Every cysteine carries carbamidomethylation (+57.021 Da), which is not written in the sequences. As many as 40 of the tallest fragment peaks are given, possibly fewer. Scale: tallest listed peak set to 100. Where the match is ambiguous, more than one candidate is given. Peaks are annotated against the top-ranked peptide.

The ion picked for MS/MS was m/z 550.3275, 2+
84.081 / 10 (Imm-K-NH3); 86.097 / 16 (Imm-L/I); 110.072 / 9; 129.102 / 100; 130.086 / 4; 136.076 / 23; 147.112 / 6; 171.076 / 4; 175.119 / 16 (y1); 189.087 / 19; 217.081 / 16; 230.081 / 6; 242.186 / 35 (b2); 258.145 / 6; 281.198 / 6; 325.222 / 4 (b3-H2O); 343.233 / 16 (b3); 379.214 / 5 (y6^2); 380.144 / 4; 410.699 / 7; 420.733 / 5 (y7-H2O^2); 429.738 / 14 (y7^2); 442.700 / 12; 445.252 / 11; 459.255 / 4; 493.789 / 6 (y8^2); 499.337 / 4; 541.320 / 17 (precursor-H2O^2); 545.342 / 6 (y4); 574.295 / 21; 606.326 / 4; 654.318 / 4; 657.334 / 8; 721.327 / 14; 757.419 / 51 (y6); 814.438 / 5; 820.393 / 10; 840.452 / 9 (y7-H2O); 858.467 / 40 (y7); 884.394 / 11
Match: LKTPDEIKR 0.98
PTMs: none | Precursor mass error: +0.7 ppm | Bond coverage: 5 of 8 | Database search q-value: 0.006
Apparently also in the isolation window: SEYM[Oxidation]EGNVR (2+, m/z 550.74): 217.081 b2; 380.144 b3; 445.252 y4; 574.295 y5; 721.327 y6; 884.394 y7

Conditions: The digest was prepared with trypsin.